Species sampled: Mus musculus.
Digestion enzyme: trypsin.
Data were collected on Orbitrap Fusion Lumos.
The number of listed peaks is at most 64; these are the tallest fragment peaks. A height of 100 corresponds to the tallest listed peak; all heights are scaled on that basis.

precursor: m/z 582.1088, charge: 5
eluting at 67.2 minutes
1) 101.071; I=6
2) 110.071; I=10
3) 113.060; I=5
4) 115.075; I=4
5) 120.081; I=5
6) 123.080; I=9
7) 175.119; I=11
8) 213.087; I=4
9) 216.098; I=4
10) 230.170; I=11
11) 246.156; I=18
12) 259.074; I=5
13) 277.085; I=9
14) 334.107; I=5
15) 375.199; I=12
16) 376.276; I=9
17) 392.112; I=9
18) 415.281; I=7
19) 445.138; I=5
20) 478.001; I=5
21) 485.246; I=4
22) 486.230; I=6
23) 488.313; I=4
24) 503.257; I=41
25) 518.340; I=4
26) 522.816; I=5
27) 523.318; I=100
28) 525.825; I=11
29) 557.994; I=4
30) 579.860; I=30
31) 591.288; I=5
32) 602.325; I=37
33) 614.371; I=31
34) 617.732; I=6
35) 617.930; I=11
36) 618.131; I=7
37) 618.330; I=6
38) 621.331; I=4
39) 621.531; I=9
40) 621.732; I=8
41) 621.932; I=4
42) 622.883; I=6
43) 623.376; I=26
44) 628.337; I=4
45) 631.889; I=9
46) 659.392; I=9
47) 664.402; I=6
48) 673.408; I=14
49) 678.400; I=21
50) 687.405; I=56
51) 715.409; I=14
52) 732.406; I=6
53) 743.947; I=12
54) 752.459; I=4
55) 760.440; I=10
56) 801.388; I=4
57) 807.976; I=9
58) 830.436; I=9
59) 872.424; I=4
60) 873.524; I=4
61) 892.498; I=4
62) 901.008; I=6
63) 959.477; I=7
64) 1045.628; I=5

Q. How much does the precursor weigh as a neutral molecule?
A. Subtract 1.00728 from the m/z and multiply the result by 5: 2905.508 Da.

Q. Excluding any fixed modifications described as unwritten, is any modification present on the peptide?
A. Yes, a TMT 6/10/11-plex tag on the N-terminus, a TMT 6/10/11-plex tag on K1 and oxidation on M13.

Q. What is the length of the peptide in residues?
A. It has 21 residues.

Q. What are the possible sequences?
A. (+229.16)-K(+229.16)LETDISQIQGEM(+15.99)EDIVQEAR
Posterior probability: 0.99
Other contenders: none

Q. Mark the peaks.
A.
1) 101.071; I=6 [Q immonium]
2) 110.071; I=10 [none]
3) 113.060; I=5 [none]
4) 115.075; I=4 [none]
5) 120.081; I=5 [none]
6) 123.080; I=9 [none]
7) 175.119; I=11 [y1]
8) 213.087; I=4 [none]
9) 216.098; I=4 [internal SQ]
10) 230.170; I=11 [cleaved tag]
11) 246.156; I=18 [y2]
12) 259.074; I=5 [internal EM(+15.99)-H2O]
13) 277.085; I=9 [internal EM(+15.99)]
14) 334.107; I=5 [internal GEM(+15.99)]
15) 375.199; I=12 [y3]
16) 376.276; I=9 [none]
17) 392.112; I=9 [internal M(+15.99)ED]
18) 415.281; I=7 [b3++]
19) 445.138; I=5 [none]
20) 478.001; I=5 [none]
21) 485.246; I=4 [y4-H2O]
22) 486.230; I=6 [y4-NH3]
23) 488.313; I=4 [none]
24) 503.257; I=41 [y4]
25) 518.340; I=4 [none]
26) 522.816; I=5 [none]
27) 523.318; I=100 [b5++]
28) 525.825; I=11 [none]
29) 557.994; I=4 [none]
30) 579.860; I=30 [b6++]
31) 591.288; I=5 [none]
32) 602.325; I=37 [y5]
33) 614.371; I=31 [b7-H2O++]
34) 617.732; I=6 [none]
35) 617.930; I=11 [none]
36) 618.131; I=7 [none]
37) 618.330; I=6 [none]
38) 621.331; I=4 [none]
39) 621.531; I=9 [none]
40) 621.732; I=8 [none]
41) 621.932; I=4 [none]
42) 622.883; I=6 [none]
43) 623.376; I=26 [b7++]
44) 628.337; I=4 [none]
45) 631.889; I=9 [none]
46) 659.392; I=9 [none]
47) 664.402; I=6 [none]
48) 673.408; I=14 [none]
49) 678.400; I=21 [b8-H2O++]
50) 687.405; I=56 [b8++]
51) 715.409; I=14 [y6]
52) 732.406; I=6 [none]
53) 743.947; I=12 [b9++]
54) 752.459; I=4 [none]
55) 760.440; I=10 [none]
56) 801.388; I=4 [none]
57) 807.976; I=9 [b10++]
58) 830.436; I=9 [y7]
59) 872.424; I=4 [none]
60) 873.524; I=4 [none]
61) 892.498; I=4 [b12-NH3++]
62) 901.008; I=6 [b12++]
63) 959.477; I=7 [y8]
64) 1045.628; I=5 [b5]